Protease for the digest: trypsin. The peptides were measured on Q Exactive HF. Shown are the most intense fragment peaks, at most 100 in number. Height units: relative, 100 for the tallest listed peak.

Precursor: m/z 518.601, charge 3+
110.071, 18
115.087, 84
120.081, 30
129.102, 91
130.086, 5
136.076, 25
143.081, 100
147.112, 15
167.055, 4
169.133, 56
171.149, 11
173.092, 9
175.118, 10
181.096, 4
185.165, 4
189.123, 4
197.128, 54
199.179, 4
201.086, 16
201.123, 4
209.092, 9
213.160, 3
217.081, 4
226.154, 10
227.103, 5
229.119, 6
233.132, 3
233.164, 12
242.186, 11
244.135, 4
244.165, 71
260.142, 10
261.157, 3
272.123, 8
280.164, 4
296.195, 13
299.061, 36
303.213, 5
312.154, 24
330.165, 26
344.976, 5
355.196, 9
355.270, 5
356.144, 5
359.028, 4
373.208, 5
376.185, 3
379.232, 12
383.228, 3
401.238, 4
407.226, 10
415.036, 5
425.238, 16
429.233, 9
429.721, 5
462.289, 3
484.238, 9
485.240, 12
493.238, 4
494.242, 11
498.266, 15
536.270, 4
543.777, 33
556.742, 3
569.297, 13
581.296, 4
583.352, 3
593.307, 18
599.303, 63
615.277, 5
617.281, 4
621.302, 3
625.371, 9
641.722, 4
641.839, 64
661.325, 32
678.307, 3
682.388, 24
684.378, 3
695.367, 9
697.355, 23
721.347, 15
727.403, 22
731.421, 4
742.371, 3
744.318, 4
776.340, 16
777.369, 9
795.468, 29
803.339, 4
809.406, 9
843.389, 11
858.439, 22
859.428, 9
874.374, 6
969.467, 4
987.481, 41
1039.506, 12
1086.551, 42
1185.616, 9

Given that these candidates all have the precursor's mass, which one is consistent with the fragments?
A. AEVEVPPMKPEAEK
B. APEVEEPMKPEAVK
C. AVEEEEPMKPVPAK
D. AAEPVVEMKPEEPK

D, which is AAEPVVEMKPEEPK. Number of matched b and y ions: 2 for A, 1 for B, 1 for C and 16 for D.

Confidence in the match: secure, 99%
Annotated peaks: 143.081 = b2, 129.102 = y1-H2O, 115.087 = a2, 244.165 = y2, 641.839 = y11 2+, 599.303 = y5, 169.133 = int(PV-CO), 197.128 = int(PV), 1086.551 = y9, 987.481 = y8, 543.777 = y9 2+, 697.355 = y12-H2O 2+, 858.439 = y7, 727.403 = y6, 593.307 = y10 2+, 425.238 = int(EPVV), 201.086 = int(AE), 147.112 = y1, 296.195 = int(PVV), 485.240 = y8-H2O 2+, 494.242 = y8 2+, 226.154 = y2-H2O, 260.142 = int(MK), 1185.616 = y10, 484.238 = y4-H2O, 173.092 = int(AE-CO), 209.092 = int(EP-H2O), 355.196 = y3-H2O, 272.123 = b3, 229.119 = int(VE), 130.086 = y1-NH3, 356.144 = int(PEE), 227.103 = int(EP), 373.208 = y3, 429.721 = y7 2+, 969.467 = y8-H2O, 581.296 = y5-H2O, 201.123 = int(VE-CO), 684.378 = int(PVVEMK)
Probably co-isolated: IKIIAPPER (2+, m/z 518.83): 175.118 = y1, 242.186 = b2, 355.270 = b3, 498.266 = y4, 682.388 = y6, 795.468 = y7